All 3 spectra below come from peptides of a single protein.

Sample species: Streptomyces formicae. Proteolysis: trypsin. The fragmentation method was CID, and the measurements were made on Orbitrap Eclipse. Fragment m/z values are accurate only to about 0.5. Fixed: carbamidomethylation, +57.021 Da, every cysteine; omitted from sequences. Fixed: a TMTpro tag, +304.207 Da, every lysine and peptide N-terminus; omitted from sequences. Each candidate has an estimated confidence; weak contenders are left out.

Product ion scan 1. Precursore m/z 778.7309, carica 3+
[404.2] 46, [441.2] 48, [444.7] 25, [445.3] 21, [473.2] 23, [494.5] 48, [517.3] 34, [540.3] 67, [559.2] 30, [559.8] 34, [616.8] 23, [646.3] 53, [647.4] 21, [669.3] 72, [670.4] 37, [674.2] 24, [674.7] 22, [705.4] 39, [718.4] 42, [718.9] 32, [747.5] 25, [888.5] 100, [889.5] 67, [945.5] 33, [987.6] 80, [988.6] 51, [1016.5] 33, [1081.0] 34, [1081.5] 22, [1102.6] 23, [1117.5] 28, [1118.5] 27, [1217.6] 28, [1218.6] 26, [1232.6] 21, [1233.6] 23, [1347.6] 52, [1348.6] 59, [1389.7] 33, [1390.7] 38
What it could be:
1. VIEELVDDGDYLEVHER [almost certain, 99%]
Fragment annotation: y3 = 441.2 | y4 = 540.3 | y5 = 669.3 | y7 = 945.5 | y7 2+ = 473.2 | y9 = 1117.5 | y9 2+ = 559.2 | y10 = 1232.6 | y10 2+ = 616.8 | y11 = 1347.6 | y11 2+ = 674.2 | b1 = 404.2 | b2 = 517.3 | b3 = 646.3 | b5 = 888.5 | b5 2+ = 444.7 | b6 = 987.6 | b7 = 1102.6 | b8 = 1217.6 | b10 = 1389.7 | a4 = 747.5 | b3 iso1 = 647.4 | y5 iso1 = 670.4 | b5 iso1 = 889.5 | b6 iso1 = 988.6 | b8 iso1 = 1218.6

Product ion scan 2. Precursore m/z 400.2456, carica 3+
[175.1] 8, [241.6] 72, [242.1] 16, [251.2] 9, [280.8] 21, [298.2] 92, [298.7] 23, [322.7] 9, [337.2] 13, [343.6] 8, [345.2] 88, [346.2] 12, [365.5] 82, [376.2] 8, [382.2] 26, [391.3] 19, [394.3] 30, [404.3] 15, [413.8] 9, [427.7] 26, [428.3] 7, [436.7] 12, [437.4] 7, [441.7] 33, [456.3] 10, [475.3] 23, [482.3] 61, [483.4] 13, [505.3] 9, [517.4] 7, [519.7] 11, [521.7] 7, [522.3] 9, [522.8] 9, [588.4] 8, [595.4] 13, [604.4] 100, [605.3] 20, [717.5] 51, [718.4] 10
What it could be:
1. VAELHGIR [almost certain, 99%]
Fragment annotation: y1 = 175.1 | y3 = 345.2 | y4 = 482.3 | y4 2+ = 241.6 | y5 = 595.4 | y5 2+ = 298.2 | b1 = 404.3 | b2 = 475.3 | b3 = 604.4 | b4 = 717.5 | b5 2+ = 427.7 | b6 2+ = 456.3 | a1 = 376.2 | p-H2O 3+ = 394.3 | y4 iso1 = 483.4 | b3 iso1 = 605.3 | b4 iso1 = 718.4

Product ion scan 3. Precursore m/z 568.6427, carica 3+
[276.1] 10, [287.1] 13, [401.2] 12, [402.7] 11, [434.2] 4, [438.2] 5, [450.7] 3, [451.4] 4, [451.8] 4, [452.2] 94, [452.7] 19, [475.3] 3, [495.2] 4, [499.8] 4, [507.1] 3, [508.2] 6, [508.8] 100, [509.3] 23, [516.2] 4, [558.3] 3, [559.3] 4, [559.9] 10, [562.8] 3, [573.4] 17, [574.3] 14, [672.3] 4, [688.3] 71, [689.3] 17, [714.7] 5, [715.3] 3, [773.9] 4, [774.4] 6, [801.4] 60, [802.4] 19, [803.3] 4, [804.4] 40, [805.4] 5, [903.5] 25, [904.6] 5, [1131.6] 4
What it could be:
1. GLVDDVIDPAETR [almost certain, 99%]
Fragment annotation: y2 = 276.1 | y5 = 573.4 | y5 2+ = 287.1 | y6 = 688.3 | y7 = 801.4 | y7 2+ = 401.2 | y8 2+ = 450.7 | y9 2+ = 508.2 | b2 = 475.3 | b5 = 804.4 | b5 2+ = 402.7 | b6 = 903.5 | b6 2+ = 452.2 | b8 = 1131.6 | b11 2+ = 714.7 | y6 iso1 = 689.3 | y7 iso1 = 802.4 | b5 iso1 = 805.4 | b6 iso1 = 904.6

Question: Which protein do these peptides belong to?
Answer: Acetyl-coenzyme A carboxyl transferase alpha chain (KY5_5712, A0A291QG11).

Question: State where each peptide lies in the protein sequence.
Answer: VAELHGIR (24-31), VIEELVDDGDYLEVHER (305-321), GLVDDVIDPAETR (494-506).

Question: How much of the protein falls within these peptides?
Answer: Out of 533 residues, 38; that is 7%.